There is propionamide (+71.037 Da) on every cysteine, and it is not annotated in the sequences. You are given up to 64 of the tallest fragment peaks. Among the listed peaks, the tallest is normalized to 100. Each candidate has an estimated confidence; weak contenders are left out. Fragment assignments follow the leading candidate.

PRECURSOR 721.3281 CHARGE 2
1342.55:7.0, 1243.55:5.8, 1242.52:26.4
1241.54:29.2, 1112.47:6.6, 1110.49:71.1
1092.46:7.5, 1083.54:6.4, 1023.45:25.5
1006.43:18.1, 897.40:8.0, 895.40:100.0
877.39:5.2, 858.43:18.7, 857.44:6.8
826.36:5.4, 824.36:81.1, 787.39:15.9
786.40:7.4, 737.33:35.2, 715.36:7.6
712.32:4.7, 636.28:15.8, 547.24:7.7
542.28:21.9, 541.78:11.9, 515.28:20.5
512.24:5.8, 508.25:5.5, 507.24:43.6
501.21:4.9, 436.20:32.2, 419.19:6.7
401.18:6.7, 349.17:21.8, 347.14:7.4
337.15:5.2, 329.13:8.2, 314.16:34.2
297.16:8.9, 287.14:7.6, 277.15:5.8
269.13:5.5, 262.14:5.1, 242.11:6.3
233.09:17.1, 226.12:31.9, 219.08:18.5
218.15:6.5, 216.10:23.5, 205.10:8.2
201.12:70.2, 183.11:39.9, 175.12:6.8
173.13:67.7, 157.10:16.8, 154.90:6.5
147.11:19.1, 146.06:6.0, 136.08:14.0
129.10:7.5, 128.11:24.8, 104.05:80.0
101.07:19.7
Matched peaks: 101.07 -> Q immonium | 104.05 -> M immonium | 129.10 -> y1-H2O | 147.11 -> y1 | 173.13 -> a2 | 183.11 -> b2-H2O | 201.12 -> b2 | 205.10 -> internal TM-CO | 216.10 -> internal SQ | 219.08 -> internal MS | 233.09 -> internal TM | 262.14 -> y2 | 287.14 -> internal SQA | 314.16 -> b3-H2O | 329.13 -> internal MSQ-H2O | 347.14 -> internal MSQ | 349.17 -> y3 | 401.18 -> b4-H2O | 419.19 -> b4 | 436.20 -> y4 | 507.24 -> y5 | 512.24 -> y10(2+) | 547.24 -> y11-NH3(2+) | 636.28 -> y6 | 712.32 -> precursor-H2O(2+) | 737.33 -> y7 | 824.36 -> y8 | 877.39 -> y9-H2O | 895.40 -> y9 | 1006.43 -> y10-NH3 | 1023.45 -> y10 | 1110.49 -> y11 | 1241.54 -> y12
Rank 1: VTMSQASTEASSDK, 99%
Chemical formula: C56H96N16O26S | Calculated mass: 1440.6402 Da | Precursor mass error: +1.0 ppm | Share of listed intensity explained: 74% | Source protein: Protein-arginine deiminase type-2 (PADI2, Q9Y2J8) | Organism: Homo sapiens | Residues the ladder does not order: V1-T2

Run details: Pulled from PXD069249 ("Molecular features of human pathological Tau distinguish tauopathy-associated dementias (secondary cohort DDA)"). In terms of species, the sample is from Homo sapiens. The protease here was trypsin. The peptide ions were fragmented by HCD; the mass spectrometer was Q Exactive HF.